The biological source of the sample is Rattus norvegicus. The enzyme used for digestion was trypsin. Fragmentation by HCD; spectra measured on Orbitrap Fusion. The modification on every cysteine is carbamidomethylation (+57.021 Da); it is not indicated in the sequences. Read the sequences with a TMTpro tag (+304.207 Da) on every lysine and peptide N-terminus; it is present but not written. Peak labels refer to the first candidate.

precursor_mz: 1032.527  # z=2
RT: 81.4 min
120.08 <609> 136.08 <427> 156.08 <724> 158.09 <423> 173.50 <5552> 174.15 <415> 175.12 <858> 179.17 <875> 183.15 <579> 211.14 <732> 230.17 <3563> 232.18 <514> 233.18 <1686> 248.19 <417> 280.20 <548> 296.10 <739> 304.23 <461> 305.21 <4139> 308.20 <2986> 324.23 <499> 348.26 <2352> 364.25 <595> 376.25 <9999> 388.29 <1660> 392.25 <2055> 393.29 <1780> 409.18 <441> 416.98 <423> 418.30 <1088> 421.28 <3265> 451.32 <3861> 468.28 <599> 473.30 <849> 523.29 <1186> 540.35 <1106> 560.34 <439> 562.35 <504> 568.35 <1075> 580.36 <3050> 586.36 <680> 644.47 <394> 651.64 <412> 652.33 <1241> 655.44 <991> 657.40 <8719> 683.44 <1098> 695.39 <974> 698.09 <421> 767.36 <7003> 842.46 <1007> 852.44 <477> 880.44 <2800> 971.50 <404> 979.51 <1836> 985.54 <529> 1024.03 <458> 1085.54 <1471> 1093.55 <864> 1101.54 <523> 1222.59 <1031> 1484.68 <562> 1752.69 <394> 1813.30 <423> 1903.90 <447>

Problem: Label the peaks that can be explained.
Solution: {"b4": 767.36, "cleaved tag": 305.21, "y1": 451.32, "y2": 580.36, "b5": 880.44, "b1": 392.25, "b6": 979.51, "y6": 1085.54, "b3": 652.33, "b2": 523.29, "b8": 1222.59, "y4": 842.46, "y3": 695.39, "b7": 1093.55, "immonium F": 120.08, "a1": 364.25, "b10": 1484.68, "y2-H2O": 562.35, "a5": 852.44, "y5": 971.50}

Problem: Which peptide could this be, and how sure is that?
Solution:
  SMEDLVNEFDEK [99%]

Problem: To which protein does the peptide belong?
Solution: Fasciculation and elongation protein zeta-1 (Fez1, P97577), residues 58 to 69.

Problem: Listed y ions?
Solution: y1, y2, y3, y4, y5 and y6.

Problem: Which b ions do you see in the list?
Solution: b1, b2, b3, b4, b5, b6, b7, b8 and b10.